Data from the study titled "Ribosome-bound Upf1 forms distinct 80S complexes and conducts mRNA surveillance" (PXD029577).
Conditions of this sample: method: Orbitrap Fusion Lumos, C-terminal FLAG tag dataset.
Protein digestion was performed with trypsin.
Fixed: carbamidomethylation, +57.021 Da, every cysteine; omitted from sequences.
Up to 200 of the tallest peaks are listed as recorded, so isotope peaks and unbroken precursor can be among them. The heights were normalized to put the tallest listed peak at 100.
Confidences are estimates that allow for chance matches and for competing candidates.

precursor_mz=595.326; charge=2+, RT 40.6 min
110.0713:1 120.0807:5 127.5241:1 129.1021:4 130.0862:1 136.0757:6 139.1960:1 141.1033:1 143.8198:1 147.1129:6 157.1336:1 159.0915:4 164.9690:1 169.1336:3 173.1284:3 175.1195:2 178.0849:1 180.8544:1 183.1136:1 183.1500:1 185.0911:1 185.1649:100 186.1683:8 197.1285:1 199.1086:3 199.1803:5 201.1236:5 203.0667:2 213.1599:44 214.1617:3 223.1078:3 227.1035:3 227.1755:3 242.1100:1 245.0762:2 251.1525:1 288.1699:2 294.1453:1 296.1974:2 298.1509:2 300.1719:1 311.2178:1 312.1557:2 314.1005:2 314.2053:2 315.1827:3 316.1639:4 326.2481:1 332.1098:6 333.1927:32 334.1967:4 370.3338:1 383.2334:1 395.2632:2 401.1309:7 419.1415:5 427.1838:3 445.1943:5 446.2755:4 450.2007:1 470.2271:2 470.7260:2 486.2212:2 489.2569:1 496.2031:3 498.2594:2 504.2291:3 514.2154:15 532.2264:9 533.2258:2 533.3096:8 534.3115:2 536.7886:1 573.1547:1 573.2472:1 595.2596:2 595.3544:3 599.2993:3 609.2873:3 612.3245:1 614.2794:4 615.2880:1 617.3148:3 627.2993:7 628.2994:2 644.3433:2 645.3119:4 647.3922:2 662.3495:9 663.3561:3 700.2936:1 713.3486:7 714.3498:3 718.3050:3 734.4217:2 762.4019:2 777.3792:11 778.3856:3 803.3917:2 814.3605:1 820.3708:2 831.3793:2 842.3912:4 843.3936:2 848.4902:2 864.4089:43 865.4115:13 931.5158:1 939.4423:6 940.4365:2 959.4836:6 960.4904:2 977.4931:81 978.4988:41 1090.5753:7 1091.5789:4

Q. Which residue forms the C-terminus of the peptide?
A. Lysine, symbol K.

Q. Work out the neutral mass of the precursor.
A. It is 1188.637 Da, since (m/z − 1.00728) × 2 gives that value.

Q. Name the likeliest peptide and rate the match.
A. VILSDESIWK (prob. 99%)

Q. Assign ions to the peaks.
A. [(129.1021, "y1-H2O"), (130.0862, "y1-NH3"), (147.1129, "y1"), (159.0915, "Imm-W"), (173.1284, "int. LS-CO"), (183.1136, "int. LS-H2O"), (185.1649, "a2"), (186.1683, "a2 13C"), (199.1803, "int. IL-CO"), (201.1236, "int. LS"), (203.0667, "int. SD"), (213.1599, "b2"), (214.1617, "b2 13C"), (227.1755, "int. IL"), (245.0762, "int. DE"), (296.1974, "int. ILS-H2O"), (300.1719, "int. IW"), (314.1005, "int. SDE-H2O"), (314.2053, "int. ILS"), (315.1827, "y2-H2O"), (316.1639, "y2-NH3"), (326.2481, "b3"), (332.1098, "int. SDE"), (333.1927, "y2"), (334.1967, "y2 13C"), (395.2632, "b4-H2O"), (419.1415, "int. SDES"), (445.1943, "int. LSDE"), (446.2755, "y3"), (489.2569, "y8++"), (533.3096, "y4"), (534.3115, "y4 13C"), (536.7886, "y9-H2O++"), (644.3433, "y5-H2O"), (662.3495, "y5"), (663.3561, "y5 13C"), (777.3792, "y6"), (778.3856, "y6 13C"), (864.4089, "y7"), (865.4115, "y7 13C"), (959.4836, "y8-H2O"), (960.4904, "y8-H2O 13C"), (977.4931, "y8"), (978.4988, "y8 13C"), (1090.5753, "y9"), (1091.5789, "y9 13C")]

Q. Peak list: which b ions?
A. b2 and b3.

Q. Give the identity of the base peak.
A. m/z 185.1649, ion a2, the first 2 residues (VI), charge 1+, minus CO.